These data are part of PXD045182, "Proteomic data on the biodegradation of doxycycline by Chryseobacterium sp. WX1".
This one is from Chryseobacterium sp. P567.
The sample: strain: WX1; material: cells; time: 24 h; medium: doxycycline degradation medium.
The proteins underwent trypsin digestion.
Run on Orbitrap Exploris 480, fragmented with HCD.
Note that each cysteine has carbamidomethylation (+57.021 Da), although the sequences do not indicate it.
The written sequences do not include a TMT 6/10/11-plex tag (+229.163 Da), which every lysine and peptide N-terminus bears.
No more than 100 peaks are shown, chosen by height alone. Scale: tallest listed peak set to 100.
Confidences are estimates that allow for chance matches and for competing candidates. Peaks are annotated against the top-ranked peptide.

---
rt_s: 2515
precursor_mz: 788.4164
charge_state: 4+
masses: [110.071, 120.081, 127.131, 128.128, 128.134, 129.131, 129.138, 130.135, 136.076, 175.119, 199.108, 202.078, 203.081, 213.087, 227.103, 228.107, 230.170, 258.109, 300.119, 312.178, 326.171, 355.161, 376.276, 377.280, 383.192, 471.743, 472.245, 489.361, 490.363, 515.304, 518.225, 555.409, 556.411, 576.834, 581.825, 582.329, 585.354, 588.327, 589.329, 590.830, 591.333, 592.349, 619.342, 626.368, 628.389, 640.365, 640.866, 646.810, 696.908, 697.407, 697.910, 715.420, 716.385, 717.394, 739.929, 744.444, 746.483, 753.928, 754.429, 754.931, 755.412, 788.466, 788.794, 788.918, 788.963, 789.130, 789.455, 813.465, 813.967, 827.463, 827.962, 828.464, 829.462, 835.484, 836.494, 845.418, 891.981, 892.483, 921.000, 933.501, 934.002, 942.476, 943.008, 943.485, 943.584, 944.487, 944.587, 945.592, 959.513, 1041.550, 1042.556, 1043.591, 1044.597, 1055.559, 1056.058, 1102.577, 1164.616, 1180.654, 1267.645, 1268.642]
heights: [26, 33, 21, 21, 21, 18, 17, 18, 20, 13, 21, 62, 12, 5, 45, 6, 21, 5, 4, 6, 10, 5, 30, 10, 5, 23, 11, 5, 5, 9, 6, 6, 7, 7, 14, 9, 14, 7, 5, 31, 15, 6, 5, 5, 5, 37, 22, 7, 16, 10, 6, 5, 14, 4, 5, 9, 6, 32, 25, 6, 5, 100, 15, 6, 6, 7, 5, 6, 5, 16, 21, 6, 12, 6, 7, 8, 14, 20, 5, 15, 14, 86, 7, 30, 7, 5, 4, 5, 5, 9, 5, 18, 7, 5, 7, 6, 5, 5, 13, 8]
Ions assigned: {"110.07": "imm H", "120.08": "imm F", "127.13": "reporter", "128.13": "reporter", "128.13": "reporter", "129.13": "reporter", "129.14": "reporter", "130.14": "reporter", "136.08": "imm Y", "175.12": "y1", "199.11": "TP internal", "213.09": "PD internal", "227.10": "PE internal", "228.11": "PE internal M+1", "230.17": "intact tag", "258.11": "EQ internal", "312.18": "y2", "326.17": "PDI internal", "355.16": "PEQ internal", "471.74": "y7^2", "472.25": "y7^2 M+1", "515.30": "b3", "518.23": "PEQY internal", "581.83": "b9-H2O^2", "582.33": "b9-H2O^2 M+1", "588.33": "y4", "589.33": "y4 M+1", "590.83": "b9^2", "591.33": "b9^2 M+1", "628.39": "b4", "640.37": "b10^2", "640.87": "b10^2 M+1", "696.91": "b11^2", "697.41": "b11^2 M+1", "697.91": "b11^2 M+2", "715.42": "b5", "716.39": "y5", "717.39": "y5 M+1", "753.93": "b12^2", "754.43": "b12^2 M+1", "754.93": "b12^2 M+2", "827.46": "b13^2", "827.96": "b13^2 M+1", "828.46": "b13^2 M+2", "829.46": "b6", "891.98": "b14^2", "892.48": "b14^2 M+1", "933.50": "b15-H2O^2", "934.00": "b15-H2O^2 M+1", "942.48": "y7", "943.49": "y7 M+1", "944.49": "y7 M+2", "1043.59": "b8", "1044.60": "b8 M+1", "1055.56": "y8", "1180.65": "b9", "1267.65": "y10", "1268.64": "y10 M+1"}
Ranked matches:
  GLDISNITHVINFETPDIPEQYIHR (99%)
Mods: only the fixed ones | Elemental formula: C139[13C]4H221N36[15N]O43 | Monoisotopic mass: 3149.6349 Da | Error: +0.5 ppm | Explained intensity: 68% | Bond coverage: 18 of 24 | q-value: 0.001 | From protein: DEAD/DEAH box helicase (EU348_09465, A0A411DM06) | Position in protein: 309-333 | Precursor neutral mass: 3149.636 Da | Order not fixed by the main ion series: G1-D3, I7-T8, P16-D17, P19-E20, Y22-I23